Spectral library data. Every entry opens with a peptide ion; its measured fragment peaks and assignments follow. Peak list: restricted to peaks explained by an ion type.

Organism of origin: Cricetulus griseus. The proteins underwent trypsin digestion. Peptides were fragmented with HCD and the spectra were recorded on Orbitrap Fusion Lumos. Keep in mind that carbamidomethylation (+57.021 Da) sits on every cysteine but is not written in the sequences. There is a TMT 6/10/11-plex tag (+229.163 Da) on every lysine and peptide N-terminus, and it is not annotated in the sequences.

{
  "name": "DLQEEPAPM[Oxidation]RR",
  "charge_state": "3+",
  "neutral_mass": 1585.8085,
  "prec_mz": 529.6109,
  "mz_array": [715.383,586.340,340.204,508.612,844.425,508.278,458.281,175.119,345.198,230.170,256.158,511.310,687.388,816.430,372.203,679.400,430.286,558.345,582.347,558.282,726.373,331.219,279.645,1012.512,698.355,288.158],
  "intensity_array": [9999,9198,9169,8944,8017,7494,6459,5942,4209,3881,3237,3105,2702,2641,2610,2418,1439,1421,1268,1222,1059,997,912,829,669,631],
  "label": ["b4","b3","y6-CH4SO^2","precursor-CH4SO^3+i","b5","precursor-CH4SO^3","b2","y1","b1","intact tag","y4-CH4SO^2","y4-CH4SO","a4","a5","y6^2","y6-CH4SO","a2","a3","y5-CH4SO","y4-NH3","y6-NH3","y2","y4-NH3^2","b7","b4-NH3","y4^2"]
}
Probability: 0.99

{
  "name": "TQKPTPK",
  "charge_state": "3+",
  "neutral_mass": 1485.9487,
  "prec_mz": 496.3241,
  "mz_array": [230.170,473.329,671.430,408.771,376.277,507.822,459.277,331.219,455.318,303.224,514.849,574.378,578.877],
  "intensity_array": [9999,3851,2715,1237,1139,771,741,683,560,461,381,380,369],
  "label": ["intact tag","y2","y4","b3^2","y1","b5^2","b2","b1","y2-H2O","a1","y5^2","y3","y6^2"]
}
Probability: 0.99

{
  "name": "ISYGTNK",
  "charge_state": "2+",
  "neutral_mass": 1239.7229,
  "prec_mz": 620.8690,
  "mz_array": [230.170,376.277,898.485,315.260,343.255,648.390,811.453,490.320,430.287,136.076,593.350,751.417,650.373],
  "intensity_array": [9999,2269,1840,1193,1050,659,624,605,599,522,334,309,296],
  "label": ["intact tag","y1","y6","a1","b1","y4","y5","y2","b2","imm(Y)","b3","b5","b4"]
}
Probability: 0.99

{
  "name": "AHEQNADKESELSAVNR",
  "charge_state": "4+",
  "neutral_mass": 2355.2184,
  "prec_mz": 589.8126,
  "mz_array": [438.266,546.300,567.309,230.170,681.383,348.188,301.208,659.384,405.209,774.415,738.897,875.458,219.637,831.437,284.158,410.271,459.267,788.426,175.119,396.696,272.135,1004.500,886.955,539.315,440.727,388.231,273.212,822.925,489.728,695.368,498.242,451.582,289.162,849.429,487.308,672.377,585.557,986.487,473.292,729.890,602.335,158.092,895.466],
  "intensity_array": [9999,6708,5751,4653,4609,4567,4304,3830,3513,3410,3393,3242,3237,2700,2680,2590,2284,1988,1950,1598,1587,1575,1361,1271,1245,1191,1172,950,889,880,813,779,742,737,651,610,594,593,576,565,565,553,538],
  "label": ["b2","y5","b3","intact tag","y10^2","b4^2","b1","y6","b5^2","y12^2","y11^2","y8","b2^2","y13^2","b3^2","a2","y4","y7","y1","b5-NH3^2","y2-NH3","y9","y14-NH3^2","a3","b6^2","y3","a1","y13-NH3^2","b7-NH3^2","b4","b7^2","b8^3","y2","b11^2","internal KE","y10-H2O^2","precursor-NH3^4","y9-H2O","internal DK","y11-H2O^2","internal DKE","y1-NH3","y14^2"]
}
Probability: 0.99

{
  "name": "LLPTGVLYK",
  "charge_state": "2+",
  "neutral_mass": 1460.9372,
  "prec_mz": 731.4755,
  "mz_array": [343.255,230.170,1006.614,456.338,315.260,376.276,539.340,652.424,1119.699,808.513,428.343,923.614,711.461,909.562,810.529,355.198,468.282,782.533,751.493,1086.679,256.129,654.440,988.602,631.345,626.444,895.617,238.119,359.252],
  "intensity_array": [9999,9696,8808,6508,3967,3357,3178,2903,1883,1651,1633,1374,1315,1186,1157,1011,914,641,619,395,340,332,289,280,261,179,173,160],
  "label": ["b1","intact tag","y7","b2","a1","y1","y2","y3","y8","y5","a2","b7","b5","y6","b6","internal PTGV","internal PTGVL","a6","y4","b8","internal PTG","b4","y7-H2O","internal PTGVLY","a4","a7","internal PTG-H2O","y1-NH3"]
}
Probability: 0.99

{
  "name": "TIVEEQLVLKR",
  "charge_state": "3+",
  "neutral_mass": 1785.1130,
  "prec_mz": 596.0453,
  "mz_array": [230.170,672.414,175.119,929.514,801.455,543.371,628.435,444.302,493.340,331.218,728.458,1243.757,671.917,515.351,727.503,1042.598,557.861,744.530,1114.714,645.461,1342.826],
  "intensity_array": [9999,3746,3120,2777,2632,2208,2097,1981,1814,1667,1660,1572,1288,1215,1212,1200,1088,854,795,784,686],
  "label": ["intact tag","b4","y1","b6","b5","b3","y3-NH3","b2","y6^2","b1","y10^2","y8","y9^2","y2-NH3","y4-NH3","b7","y7^2","y4","y7","y3","y9"]
}
Probability: 0.99